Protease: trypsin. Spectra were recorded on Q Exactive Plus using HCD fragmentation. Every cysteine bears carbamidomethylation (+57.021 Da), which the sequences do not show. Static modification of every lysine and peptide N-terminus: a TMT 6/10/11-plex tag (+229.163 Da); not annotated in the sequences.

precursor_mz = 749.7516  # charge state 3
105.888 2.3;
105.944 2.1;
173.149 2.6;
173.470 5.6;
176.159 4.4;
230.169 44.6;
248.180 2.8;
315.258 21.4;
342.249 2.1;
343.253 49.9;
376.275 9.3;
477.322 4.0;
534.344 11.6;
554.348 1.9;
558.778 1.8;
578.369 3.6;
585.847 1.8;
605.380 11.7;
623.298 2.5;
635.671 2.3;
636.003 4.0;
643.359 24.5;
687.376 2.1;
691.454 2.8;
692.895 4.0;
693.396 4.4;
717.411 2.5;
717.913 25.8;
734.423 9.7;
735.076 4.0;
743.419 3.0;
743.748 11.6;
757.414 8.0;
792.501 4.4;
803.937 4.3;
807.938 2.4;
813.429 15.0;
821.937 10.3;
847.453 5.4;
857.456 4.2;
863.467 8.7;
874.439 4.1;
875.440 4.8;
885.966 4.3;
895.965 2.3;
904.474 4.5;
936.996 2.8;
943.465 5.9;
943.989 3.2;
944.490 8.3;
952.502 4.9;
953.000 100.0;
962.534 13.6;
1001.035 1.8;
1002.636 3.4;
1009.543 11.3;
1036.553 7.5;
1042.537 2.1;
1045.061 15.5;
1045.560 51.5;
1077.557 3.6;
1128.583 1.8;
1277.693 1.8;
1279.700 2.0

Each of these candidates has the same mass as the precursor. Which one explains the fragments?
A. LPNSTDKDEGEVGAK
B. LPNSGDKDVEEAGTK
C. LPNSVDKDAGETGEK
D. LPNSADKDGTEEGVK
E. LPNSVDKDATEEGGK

Candidate B. The counts of b and y ions that match are 8 for A, 23 for B, 7 for C, 7 for D and 7 for E.

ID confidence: 99%
Fragment matches:
| m/z | ion |
|---|---|
| 376.275 | y1 +K |
| 477.322 | y2 +T |
| 534.344 | y3 +G |
| 605.380 | y4 +A |
| 734.423 | y5 +E |
| 863.467 | y6 +E |
| 962.534 | y7 +V |
| 1077.557 | y8 +D |
| 717.913 | y9^2+ +K |
| 803.937 | y11^2+ +GD |
| 847.453 | y12^2+ +S |
| 904.474 | y13^2+ +N |
| 953.000 | y14^2+ +P |
| 635.671 | y14^3+ |
| 343.253 | b1 +L |
| 554.348 | b3 +PN |
| 813.429 | b6 +SGD |
| 585.847 | b7^2+ +K |
| 643.359 | b8^2+ +D |
| 692.895 | b9^2+ +V |
| 757.414 | b10^2+ +E |
| 821.937 | b11^2+ +E |
| 857.456 | b12^2+ +A |
| 885.966 | b13^2+ +G |
| 895.965 | y13-NH3^2+ |
| 943.989 | y14-H2O^2+ |
| 944.490 | y14-NH3^2+ |
| 315.258 | a1 |
| 743.748 | parent-H2O^3+ |
| 230.169 | intact tag |
| 636.003 | y14^3+ isotope |
| 693.396 | b9^2+ isotope |